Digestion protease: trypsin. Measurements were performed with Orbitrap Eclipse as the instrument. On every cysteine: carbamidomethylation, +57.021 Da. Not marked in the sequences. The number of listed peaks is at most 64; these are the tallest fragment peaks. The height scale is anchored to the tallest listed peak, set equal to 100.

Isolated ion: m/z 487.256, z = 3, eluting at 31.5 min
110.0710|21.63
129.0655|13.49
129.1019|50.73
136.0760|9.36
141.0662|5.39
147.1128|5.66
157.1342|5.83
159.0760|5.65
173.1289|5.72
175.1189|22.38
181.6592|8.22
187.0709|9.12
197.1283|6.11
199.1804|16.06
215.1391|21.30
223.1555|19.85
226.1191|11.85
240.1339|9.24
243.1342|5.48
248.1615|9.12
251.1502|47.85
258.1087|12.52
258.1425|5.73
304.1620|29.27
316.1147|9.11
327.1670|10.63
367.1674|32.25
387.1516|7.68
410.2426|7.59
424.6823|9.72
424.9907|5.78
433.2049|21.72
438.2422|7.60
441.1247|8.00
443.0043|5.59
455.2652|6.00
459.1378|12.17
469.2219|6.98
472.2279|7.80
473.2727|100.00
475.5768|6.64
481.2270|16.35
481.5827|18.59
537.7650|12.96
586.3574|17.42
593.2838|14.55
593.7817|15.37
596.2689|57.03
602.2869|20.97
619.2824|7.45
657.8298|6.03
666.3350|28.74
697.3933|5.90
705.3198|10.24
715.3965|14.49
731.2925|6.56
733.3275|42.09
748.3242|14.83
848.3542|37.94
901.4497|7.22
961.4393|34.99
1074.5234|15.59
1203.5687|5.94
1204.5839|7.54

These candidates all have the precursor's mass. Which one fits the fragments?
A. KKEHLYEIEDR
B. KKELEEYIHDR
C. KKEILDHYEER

KKEILDHYEER, option C. Matched b and y ion counts: 7 for A, 9 for B and 16 for C.

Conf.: confident, 99%
Fragment ions: 175.1189 is y1; 304.1620 is y2; 433.2049 is y3; 596.2689 is y4; 733.3275 is y5; 367.1674 is y5^2; 848.3542 is y6; 424.6823 is y6^2; 961.4393 is y7; 481.2270 is y7^2; 1074.5234 is y8; 537.7650 is y8^2; 1203.5687 is y9; 602.2869 is y9^2; 666.3350 is y10^2; 129.1019 is b2^2; 593.2838 is y9-18^2; 481.5827 is prec-17^3; 215.1391 is int EI-28; 243.1342 is int EI; 110.0710 is immonium H; 136.0760 is immonium Y; 593.7817 is y9-18^2+i
Likely also present: AGEEIPQTK, 2+, precursor 486.75. Ions: 129.0655 is b2; 147.1128 is y1; 248.1615 is y2; 258.1087 is b3; 387.1516 is b4; 473.2727 is y4; 586.3574 is y5; 715.3965 is y6